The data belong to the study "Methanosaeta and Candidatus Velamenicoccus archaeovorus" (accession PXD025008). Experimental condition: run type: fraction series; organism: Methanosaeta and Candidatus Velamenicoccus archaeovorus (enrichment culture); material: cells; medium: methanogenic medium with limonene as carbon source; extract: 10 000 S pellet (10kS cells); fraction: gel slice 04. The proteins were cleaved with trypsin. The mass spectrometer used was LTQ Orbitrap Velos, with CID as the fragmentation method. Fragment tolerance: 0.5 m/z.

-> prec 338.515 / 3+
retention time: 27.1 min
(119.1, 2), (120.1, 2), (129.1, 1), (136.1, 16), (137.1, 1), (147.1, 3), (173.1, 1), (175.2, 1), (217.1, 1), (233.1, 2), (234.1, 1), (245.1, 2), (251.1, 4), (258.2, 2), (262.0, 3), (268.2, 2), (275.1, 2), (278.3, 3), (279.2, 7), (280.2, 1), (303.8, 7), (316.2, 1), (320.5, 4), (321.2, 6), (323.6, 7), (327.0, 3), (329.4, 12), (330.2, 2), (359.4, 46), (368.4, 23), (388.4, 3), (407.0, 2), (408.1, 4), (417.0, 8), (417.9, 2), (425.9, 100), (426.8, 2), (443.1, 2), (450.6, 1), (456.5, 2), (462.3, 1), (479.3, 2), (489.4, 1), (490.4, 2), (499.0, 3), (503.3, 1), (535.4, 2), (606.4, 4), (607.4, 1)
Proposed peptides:
1) YDEAFLKK	secure, 99%
Mods: none
Molecular formula: C48H72N10O14
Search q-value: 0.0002
Labelled peaks: 147.1 y1, 388.4 y3, 535.4 y4, 268.2 y4²⁺, 606.4 y5, 303.8 y5²⁺, 368.4 y6²⁺, 425.9 y7²⁺, 279.2 b2, 408.1 b3, 359.4 y6-H2O²⁺, 417.0 y7-H2O²⁺, 251.1 a2, 136.1 imm. Y, 607.4 y5 iso1